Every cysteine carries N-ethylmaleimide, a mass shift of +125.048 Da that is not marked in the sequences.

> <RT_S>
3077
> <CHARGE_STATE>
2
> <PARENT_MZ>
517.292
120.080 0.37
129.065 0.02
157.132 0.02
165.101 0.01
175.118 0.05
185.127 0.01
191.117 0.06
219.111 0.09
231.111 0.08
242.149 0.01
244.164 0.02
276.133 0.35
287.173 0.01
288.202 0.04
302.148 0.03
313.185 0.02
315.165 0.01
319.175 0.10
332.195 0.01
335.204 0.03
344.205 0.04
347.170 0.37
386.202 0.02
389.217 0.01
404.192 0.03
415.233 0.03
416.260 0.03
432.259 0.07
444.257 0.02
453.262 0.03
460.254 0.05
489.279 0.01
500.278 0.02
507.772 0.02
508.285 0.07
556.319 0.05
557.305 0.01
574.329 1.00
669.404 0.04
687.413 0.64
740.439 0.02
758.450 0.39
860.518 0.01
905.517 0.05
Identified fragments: {"imm(F)": 120.080, "b(2)": 129.065, "int AI-CO": 157.132, "y(1)": 175.118, "int AI": 185.127, "int AF-CO": 191.117, "int AF": 219.111, "int QI": 242.149, "b(3)": 276.133, "y(2)": 288.202, "a(4)": 319.175, "int FAI": 332.195, "y(6)-H2O++": 335.204, "b(4)": 347.170, "int FAIG": 389.217, "y(3)": 416.260, "a(5)": 432.259, "y(8)-H2O++": 444.257, "y(8)++": 453.262, "b(5)": 460.254, "y(4)-NH3": 500.278, "precursor-H2O++": 508.285, "y(5)-H2O": 556.319, "y(5)-NH3": 557.305, "y(5)": 574.329, "y(6)-H2O": 669.404, "y(6)": 687.413, "y(7)-H2O": 740.439, "y(7)": 758.450, "y(8)": 905.517}
Peptide call: GAFAIGTQIR [0.99]
Formula: C46H76N14O13
Explained intensity: 92%
Backbone bonds with an ion: 7 of 9
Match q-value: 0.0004
Precursor neutral mass: 1032.569 Da
Order not shown by the fragments: G1-A2, G6-T7

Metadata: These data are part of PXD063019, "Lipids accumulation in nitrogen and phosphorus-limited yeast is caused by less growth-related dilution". The study's record names Yarrowia lipolytica and Rhodotorula toruloides. Conditions of this sample: strain: IFO0880; material: cells; method: label-free data-dependent acquisition, Orbitrap Fusion Lumos. Peptides were generated by digestion with trypsin. The fragments were produced by HCD.